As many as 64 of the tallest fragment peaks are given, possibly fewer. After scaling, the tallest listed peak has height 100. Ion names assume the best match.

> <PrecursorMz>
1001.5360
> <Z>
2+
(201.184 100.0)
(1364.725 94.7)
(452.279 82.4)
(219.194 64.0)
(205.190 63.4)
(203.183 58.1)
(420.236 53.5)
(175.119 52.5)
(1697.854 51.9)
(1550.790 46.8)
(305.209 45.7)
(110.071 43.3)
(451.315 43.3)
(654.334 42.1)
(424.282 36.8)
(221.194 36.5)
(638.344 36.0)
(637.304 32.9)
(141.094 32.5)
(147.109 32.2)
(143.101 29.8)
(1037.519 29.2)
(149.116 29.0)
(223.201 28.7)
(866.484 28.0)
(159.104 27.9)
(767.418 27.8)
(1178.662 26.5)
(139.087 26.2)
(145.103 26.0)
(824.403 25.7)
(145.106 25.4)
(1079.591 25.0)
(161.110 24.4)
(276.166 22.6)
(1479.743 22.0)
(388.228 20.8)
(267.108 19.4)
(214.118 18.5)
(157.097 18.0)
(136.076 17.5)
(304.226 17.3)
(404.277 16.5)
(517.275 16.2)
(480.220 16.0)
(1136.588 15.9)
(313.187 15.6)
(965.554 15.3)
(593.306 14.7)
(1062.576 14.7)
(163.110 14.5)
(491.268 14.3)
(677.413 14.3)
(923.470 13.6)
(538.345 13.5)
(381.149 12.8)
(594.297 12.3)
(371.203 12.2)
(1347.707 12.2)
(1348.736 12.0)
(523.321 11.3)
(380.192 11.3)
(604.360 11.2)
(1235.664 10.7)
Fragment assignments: 175.119 = y1+ +R, 388.228 = y3+ +NV, 517.275 = y4+ +E, 654.334 = y5+ +H, 767.418 = y6+ +I, 866.484 = y7+ +V, 965.554 = y8+ +V, 1079.591 = y9+ +N, 1178.662 = y10+ +V, 1364.725 = y12+ +GE, 1479.743 = y13+ +D, 1550.790 = y14+ +A, 452.279 = b1+ +[iTRAQ8plex]-F, 523.321 = b2+ +A, 638.344 = b3+ +D, 824.403 = b5+ +GE, 923.470 = b6+ +V, 1037.519 = b7+ +N, 1136.588 = b8+ +V, 1235.664 = b9+ +V, 1348.736 = b10+ +I, 371.203 = y3-NH3+, 637.304 = y5-NH3+, 1062.576 = y9-NH3+, 1347.707 = y12-NH3+, 424.282 = a1+, 214.118 = internal VN, 267.108 = internal HE, 313.187 = internal VNV, 380.192 = internal IHE, 381.149 = internal HEN, 480.220 = internal HENV, 110.071 = immonium H
ID: [iTRAQ8plex]-FADGEVNVVIHENVR
Posterior probability: 99%
Could also be: none close
Modifications: an iTRAQ 8-plex tag on the N-terminus | Formula: C81[13C]7H140N25[15N]O27 | Matched intensity: 48% | Protein: ribose-phosphate diphosphokinase (PTTT1_LOCUS5190, A0A8J9X358) | Protein's organism: Phaeodactylum tricornutum | Measured neutral mass: 2001.057 Da

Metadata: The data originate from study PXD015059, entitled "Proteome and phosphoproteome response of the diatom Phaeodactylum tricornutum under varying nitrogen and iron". The sample was sourced from Phaeodactylum tricornutum. The digest was prepared with trypsin. Analysis was carried out on LTQ Orbitrap Velos.